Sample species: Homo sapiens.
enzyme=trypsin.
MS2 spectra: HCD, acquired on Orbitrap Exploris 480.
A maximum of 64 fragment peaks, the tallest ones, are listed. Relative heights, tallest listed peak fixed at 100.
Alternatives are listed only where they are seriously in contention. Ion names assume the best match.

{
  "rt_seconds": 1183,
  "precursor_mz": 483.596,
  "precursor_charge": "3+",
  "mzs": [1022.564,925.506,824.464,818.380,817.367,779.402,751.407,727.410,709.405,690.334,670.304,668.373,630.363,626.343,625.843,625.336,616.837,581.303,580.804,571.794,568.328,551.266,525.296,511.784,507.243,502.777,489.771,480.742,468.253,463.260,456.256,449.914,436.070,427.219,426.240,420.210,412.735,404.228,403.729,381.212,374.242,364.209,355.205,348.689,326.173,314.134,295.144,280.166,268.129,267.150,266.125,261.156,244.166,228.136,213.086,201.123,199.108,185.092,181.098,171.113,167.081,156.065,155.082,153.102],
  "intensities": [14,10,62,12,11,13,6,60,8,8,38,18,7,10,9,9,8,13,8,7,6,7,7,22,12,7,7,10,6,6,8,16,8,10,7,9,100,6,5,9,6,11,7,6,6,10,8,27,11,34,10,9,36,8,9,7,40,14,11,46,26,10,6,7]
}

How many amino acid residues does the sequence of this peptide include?
The peptide is 13 residues long.

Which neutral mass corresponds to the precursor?
1447.766 Da, where the mass equals 3 times (m/z − 1.00728).

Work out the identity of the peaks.
mz,ion
171.11,a2
181.10,b2-18
185.09,int(PS(fo)-28)
199.11,b2
213.09,int(PS(fo))
244.17,y2
314.13,b3
326.17,int(PS(fo)L)
355.21,y6-18^2
364.21,y6^2
403.73,y7-18^2
412.74,y7^2
427.22,b4
449.91,y12^3
463.26,y8^2
502.78,y9-18^2
511.78,y9^2
568.33,y10^2
581.30,int(PPTRE)
616.84,y11-18^2
625.84,y11^2
626.34,y11^2 isotope
630.36,y5
709.41,y6-18
727.41,y6
824.46,y7
925.51,y8
1022.56,y9

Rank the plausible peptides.
TPS(fo)LPTPPTREPK 0.85